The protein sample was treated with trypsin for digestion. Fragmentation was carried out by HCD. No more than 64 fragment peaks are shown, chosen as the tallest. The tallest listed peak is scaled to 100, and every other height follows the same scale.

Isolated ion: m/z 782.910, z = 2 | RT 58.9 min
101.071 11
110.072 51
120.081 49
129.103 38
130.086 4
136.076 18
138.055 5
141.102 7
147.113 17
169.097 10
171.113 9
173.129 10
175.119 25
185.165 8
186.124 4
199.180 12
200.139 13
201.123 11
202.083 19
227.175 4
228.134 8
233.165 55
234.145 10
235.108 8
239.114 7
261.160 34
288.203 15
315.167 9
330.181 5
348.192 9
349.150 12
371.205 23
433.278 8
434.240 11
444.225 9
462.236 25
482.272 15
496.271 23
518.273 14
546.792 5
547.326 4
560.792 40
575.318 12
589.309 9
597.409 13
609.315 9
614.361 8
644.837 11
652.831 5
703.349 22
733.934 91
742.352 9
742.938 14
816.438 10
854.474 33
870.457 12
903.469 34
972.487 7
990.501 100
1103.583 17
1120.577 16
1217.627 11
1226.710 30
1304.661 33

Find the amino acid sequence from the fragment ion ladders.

From precursor m/z 782.910 and charge 2+, the neutral mass comes to 1563.805 Da.

y ions: C-terminus first, starting mass water plus a proton (19.018):
y1 147.113: +128.095 = K
y2 234.145: +87.032 = S
y3 371.205: +137.060 = H
y4 518.273: +147.068 = F
y5 589.309: +71.036 = A
y6 703.349: +114.040 = N
y7 816.438: +113.089 = L/I
y8 903.469: +87.031 = S
y9 990.501: +87.032 = S
y10 1103.583: +113.082 = L/I
y11 1217.627: +114.044 = N
y12 1304.661: +87.034 = S
Taking the last y ion from MH+ leaves 260.15 = perhaps F + L/I (order unknown)

b series, N-terminal residue first, counted from a proton (1.007):
b2 261.160: +260.153 = perhaps F + L/I (order unknown)
b3 348.192: +87.032 = S
b4 462.236: +114.044 = N
b5 575.318: +113.082 = L/I

Result: (260.153 Da)SNLSSLNAFHSK, incomplete where a mass is shown. Mass does not tell L from I, so L stands for either.

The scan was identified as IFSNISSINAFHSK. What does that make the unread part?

260.153 Da is IF, whose residues add up to 260.152.
Total: 1563.805 Da calculated, 1563.805 Da from the precursor.

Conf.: 99%
Matched peaks: H immonium 110.072 | F immonium 120.081 | y1-H2O+ 129.103 | y1-NH3+ 130.086 | y1+ 147.113 | int IS-CO 173.129 | int NI-CO 200.139 | int IS 201.123 | int SN 202.083 | int NI 228.134 | a2+ 233.165 | y2+ 234.145 | int FS 235.108 | b2+ 261.160 | int SNI 315.167 | b3-H2O+ 330.181 | b3+ 348.192 | int FSN 349.150 | y3+ 371.205 | a4+ 434.240 | b4-H2O+ 444.225 | b4+ 462.236 | y4+ 518.273 | a5+ 547.326 | b5+ 575.318 | y5+ 589.309 | y11++ 609.315 | y12++ 652.831 | y6+ 703.349 | y7+ 816.438 | y8+ 903.469 | y9-H2O+ 972.487 | y9+ 990.501 | y10+ 1103.583 | y11+ 1217.627 | y12+ 1304.661